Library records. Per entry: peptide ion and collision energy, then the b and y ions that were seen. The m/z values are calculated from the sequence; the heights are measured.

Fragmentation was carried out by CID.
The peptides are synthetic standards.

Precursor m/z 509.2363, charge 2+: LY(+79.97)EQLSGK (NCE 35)
(661.352 100) (y(6));
(357.121 62) (b(2));
(291.166 45) (y(3));
(904.381 42) (y(7));
(404.250 23) (y(4));
(486.164 21) (b(3));
(614.222 21) (b(4));
(532.309 17) (y(5));
(727.306 17) (b(5));
(204.134 9) (y(2));
(814.338 4) (b(6));
(871.360 3) (b(7))

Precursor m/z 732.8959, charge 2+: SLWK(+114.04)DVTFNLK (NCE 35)
(632.838 100) (y(9)²⁺);
(836.451 38) (y(7));
(622.356 21) (y(5));
(1078.589 19) (y(8));
(521.308 11) (y(4));
(629.341 9) (b(4));
(843.436 9) (b(6));
(721.424 8) (y(6));
(374.240 6) (y(3));
(944.484 5) (b(7));
(1091.552 4) (b(8));
(1264.668 4) (y(9));
(1318.679 4) (b(10));
(387.203 3) (b(3));
(539.798 3) (y(8)²⁺);
(689.380 3) (y(10)²⁺);
(744.367 3) (b(5));
(1205.595 3) (b(9));
(260.197 2) (y(2))

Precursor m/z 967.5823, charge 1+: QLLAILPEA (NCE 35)
(652.439 100) (b(6));
(539.355 31) (b(5));
(429.234 10) (y(4));
(426.271 7) (b(4));
(878.535 6) (b(8));
(316.150 5) (y(3));
(355.234 5) (b(3));
(542.318 2) (y(5));
(726.440 2) (y(7));
(749.492 2) (b(7))

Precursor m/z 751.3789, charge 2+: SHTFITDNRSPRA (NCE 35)
(700.385 100) (y(6));
(802.373 57) (b(7));
(706.855 52) (b(12)²⁺);
(1029.544 20) (y(9));
(1159.549 19) (b(10));
(586.298 18) (b(5));
(639.333 17) (y(11)²⁺);
(430.241 14) (y(4));
(588.810 13) (y(10)²⁺);
(326.146 11) (b(3));
(687.346 11) (b(6));
(707.863 11) (y(12)²⁺);
(473.214 10) (b(4));
(225.098 9) (b(2));
(1072.517 9) (b(9));
(343.209 7) (y(3));
(536.762 7) (b(9)²⁺);
(350.696 5) (y(6)²⁺);
(580.278 5) (b(10)²⁺);
(815.412 4) (y(7));
(916.416 4) (b(8));
(458.712 2) (b(8)²⁺);
(515.275 2) (y(9)²⁺);
(628.805 2) (b(11)²⁺);
(1176.612 2) (y(10));
(344.177 1) (b(6)²⁺)

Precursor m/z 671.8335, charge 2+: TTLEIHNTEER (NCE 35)
(785.354 100) (y(6));
(570.786 53) (y(9)²⁺);
(648.295 52) (y(5));
(898.438 45) (y(7));
(1027.480 26) (y(8));
(304.162 24) (y(2));
(445.229 21) (b(4));
(1039.505 19) (b(9));
(695.372 17) (b(6));
(534.252 15) (y(4));
(1168.548 10) (b(10));
(1140.564 9) (y(9));
(514.244 8) (y(8)²⁺);
(558.313 8) (b(5));
(621.310 7) (y(10)²⁺);
(393.180 6) (y(6)²⁺);
(449.723 6) (y(7)²⁺);
(809.415 6) (b(7));
(316.187 4) (b(3));
(433.204 4) (y(3));
(910.463 3) (b(8))

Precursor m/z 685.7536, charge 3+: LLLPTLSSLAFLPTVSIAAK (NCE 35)
(786.472 100) (y(8));
(393.740 29) (y(8)²⁺);
(1156.698 12) (b(11));
(340.259 9) (b(3));
(899.556 8) (y(9));
(1269.782 8) (b(12));
(227.175 7) (b(2));
(858.501 7) (y(17)²⁺);
(651.444 6) (b(6));
(450.282 5) (y(9)²⁺);
(588.372 5) (y(6));
(1046.625 5) (y(10));
(559.334 3) (y(11)²⁺);
(489.303 2) (y(5));
(689.419 2) (y(7));
(915.043 2) (y(18)²⁺);
(1009.629 2) (b(10));
(402.271 1) (y(4));
(523.816 1) (y(10)²⁺);
(659.392 1) (y(13)²⁺);
(702.909 1) (y(14)²⁺);
(738.476 1) (b(7));
(1117.662 1) (y(11))

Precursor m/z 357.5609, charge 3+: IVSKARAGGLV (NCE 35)
(477.298 100) (b(10)²⁺);
(429.761 33) (y(9)²⁺);
(213.160 10) (b(2));
(479.296 8) (y(10)²⁺);
(118.086 5) (y(1));
(420.756 1) (b(9)²⁺)

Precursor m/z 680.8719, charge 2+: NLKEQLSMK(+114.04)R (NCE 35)
(567.308 100) (y(8)²⁺);
(1005.515 94) (y(7));
(635.329 69) (y(4));
(876.472 54) (y(6));
(623.850 46) (y(9)²⁺);
(748.413 37) (y(5));
(485.272 24) (b(4));
(1133.609 18) (y(8));
(726.414 17) (b(6));
(548.297 14) (y(3));
(613.330 12) (b(5));
(417.257 11) (y(2));
(813.446 8) (b(7));
(1186.625 8) (b(9));
(356.229 6) (b(3));
(944.487 5) (b(8));
(228.134 4) (b(2));
(503.261 4) (y(7)²⁺);
(593.816 4) (b(9)²⁺);
(407.227 2) (b(7)²⁺);
(363.711 1) (b(6)²⁺);
(374.710 1) (y(5)²⁺);
(472.747 1) (b(8)²⁺)

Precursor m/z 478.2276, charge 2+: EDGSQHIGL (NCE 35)
(439.266 100) (y(4));
(189.123 75) (y(2));
(567.325 66) (y(5));
(356.193 46) (y(7)²⁺);
(302.098 40) (b(3));
(711.378 34) (y(7));
(654.357 18) (y(6));
(412.680 16) (b(8)²⁺);
(327.628 14) (b(6)²⁺);
(767.332 12) (b(7));
(245.077 11) (b(2));
(284.166 11) (y(5)²⁺);
(389.130 6) (b(4));
(413.706 6) (y(8)²⁺);
(824.353 6) (b(8));
(384.170 2) (b(7)²⁺);
(517.189 2) (b(5));
(826.405 2) (y(8))

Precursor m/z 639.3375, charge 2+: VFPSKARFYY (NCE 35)
(516.269 100) (y(8)²⁺);
(1031.531 13) (y(8));
(548.801 12) (b(9)²⁺);
(589.803 8) (y(9)²⁺);
(630.361 8) (b(6));
(719.351 4) (y(5));
(247.144 2) (b(2));
(847.446 2) (y(6));
(934.478 2) (y(7));
(424.227 1) (y(6)²⁺);
(467.743 1) (y(7)²⁺);
(786.462 1) (b(7))